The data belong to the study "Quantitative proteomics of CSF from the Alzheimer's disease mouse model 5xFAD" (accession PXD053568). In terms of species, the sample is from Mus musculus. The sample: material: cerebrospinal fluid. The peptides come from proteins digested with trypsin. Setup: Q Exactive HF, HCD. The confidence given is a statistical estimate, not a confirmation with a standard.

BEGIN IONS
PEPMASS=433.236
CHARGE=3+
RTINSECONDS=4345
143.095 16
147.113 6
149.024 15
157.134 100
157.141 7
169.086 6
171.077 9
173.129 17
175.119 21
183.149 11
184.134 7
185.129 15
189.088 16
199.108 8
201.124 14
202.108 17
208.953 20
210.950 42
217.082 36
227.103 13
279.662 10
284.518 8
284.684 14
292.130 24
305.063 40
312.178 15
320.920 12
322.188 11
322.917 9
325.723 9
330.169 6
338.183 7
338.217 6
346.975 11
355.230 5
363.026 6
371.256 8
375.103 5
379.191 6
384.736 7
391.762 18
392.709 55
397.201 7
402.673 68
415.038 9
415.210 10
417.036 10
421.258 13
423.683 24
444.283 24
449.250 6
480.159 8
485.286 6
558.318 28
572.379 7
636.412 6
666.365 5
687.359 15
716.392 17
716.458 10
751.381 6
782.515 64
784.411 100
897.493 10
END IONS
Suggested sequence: AITDLPEHVFR, probability 99%
Chemical formula: C59H92N16O17; Theoretical neutral mass: 1296.6826 Da; Explained intensity: 34%; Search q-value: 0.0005; Cleavage: one end was not made by the enzyme; Order taken from the database: A1-I2, T3-D4
Fragment ions:
  157.134 a2+
  784.411 y6+
  392.709 y6++
  558.318 y4+
  175.119 y1+
  185.129 b2+
  687.359 y5+
  421.258 y3+
  322.188 y2+
  279.662 y4++
  897.493 y7+
  449.250 y7++
  330.169 int(ITD)